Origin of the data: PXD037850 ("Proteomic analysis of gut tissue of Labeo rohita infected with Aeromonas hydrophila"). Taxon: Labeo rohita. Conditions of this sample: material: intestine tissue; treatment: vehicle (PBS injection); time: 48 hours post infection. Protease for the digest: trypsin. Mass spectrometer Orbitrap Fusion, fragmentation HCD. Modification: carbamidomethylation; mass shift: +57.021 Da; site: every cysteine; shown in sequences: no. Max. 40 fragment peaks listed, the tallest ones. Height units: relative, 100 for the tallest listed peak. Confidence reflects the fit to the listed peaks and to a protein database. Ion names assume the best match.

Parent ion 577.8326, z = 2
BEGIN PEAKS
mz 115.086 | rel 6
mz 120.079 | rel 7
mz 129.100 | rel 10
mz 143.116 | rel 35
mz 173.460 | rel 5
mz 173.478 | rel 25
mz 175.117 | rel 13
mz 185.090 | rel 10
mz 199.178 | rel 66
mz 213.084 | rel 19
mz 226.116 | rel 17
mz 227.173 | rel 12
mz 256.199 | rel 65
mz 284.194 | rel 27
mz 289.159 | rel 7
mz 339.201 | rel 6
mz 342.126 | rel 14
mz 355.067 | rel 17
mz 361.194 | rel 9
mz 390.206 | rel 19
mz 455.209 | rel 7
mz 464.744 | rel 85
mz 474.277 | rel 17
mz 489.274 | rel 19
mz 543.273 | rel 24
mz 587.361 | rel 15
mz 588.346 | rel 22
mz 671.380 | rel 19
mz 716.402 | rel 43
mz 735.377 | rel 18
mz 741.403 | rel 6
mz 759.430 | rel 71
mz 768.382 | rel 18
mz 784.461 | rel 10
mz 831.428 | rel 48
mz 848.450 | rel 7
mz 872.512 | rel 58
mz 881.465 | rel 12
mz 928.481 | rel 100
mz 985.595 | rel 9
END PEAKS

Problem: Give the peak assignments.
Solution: {"175.117": "y1", "361.194": "y2", "474.277": "y3", "587.361": "y4", "716.402": "y5", "831.428": "y6", "928.481": "y7", "464.744": "y7^2", "227.173": "b2", "199.178": "a2", "185.090": "int PD-28", "213.084": "int PD", "342.126": "int PDE", "455.209": "int IPDE"}

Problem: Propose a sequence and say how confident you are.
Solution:
1. LIPDEILWR (prob. 99%)
Further peaks fit a co-eluting peptide: KDEGIPQILM[+15.9949]VVTGGR [z=3] - y3 289.159, y4 390.206, y5 489.274, b5 543.273, y7 735.377, b7 768.382, b8 881.465